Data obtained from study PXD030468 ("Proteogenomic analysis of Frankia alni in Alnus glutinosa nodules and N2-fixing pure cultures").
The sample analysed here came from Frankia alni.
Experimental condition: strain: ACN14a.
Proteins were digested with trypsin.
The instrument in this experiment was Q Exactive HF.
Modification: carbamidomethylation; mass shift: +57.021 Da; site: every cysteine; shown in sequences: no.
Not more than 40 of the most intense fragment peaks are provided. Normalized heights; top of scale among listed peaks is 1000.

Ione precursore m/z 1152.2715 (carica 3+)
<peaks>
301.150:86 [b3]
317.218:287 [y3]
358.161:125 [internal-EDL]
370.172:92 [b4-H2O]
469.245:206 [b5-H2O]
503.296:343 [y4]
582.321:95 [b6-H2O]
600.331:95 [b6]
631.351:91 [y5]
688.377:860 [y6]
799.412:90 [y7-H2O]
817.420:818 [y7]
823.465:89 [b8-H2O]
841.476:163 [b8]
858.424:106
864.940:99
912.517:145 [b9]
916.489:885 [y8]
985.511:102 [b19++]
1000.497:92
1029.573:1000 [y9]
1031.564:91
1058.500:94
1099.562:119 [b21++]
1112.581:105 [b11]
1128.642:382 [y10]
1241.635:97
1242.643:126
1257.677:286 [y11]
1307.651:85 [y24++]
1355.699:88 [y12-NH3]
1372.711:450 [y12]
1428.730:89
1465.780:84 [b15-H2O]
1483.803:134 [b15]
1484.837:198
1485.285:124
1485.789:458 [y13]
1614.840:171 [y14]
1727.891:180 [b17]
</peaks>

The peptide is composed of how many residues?
Number of residues: 32.

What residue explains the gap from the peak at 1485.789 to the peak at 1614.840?
The two peaks differ by 129.051; this matches glutamate (E), residue mass 129.043.

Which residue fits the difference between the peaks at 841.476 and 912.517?
The gap is 71.041, which matches alanine (A), residue mass 71.037.

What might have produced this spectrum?
AQTSVIQLAAEKGSVEDLELDEVLVEGQWGIK
Chance of being right: 0.99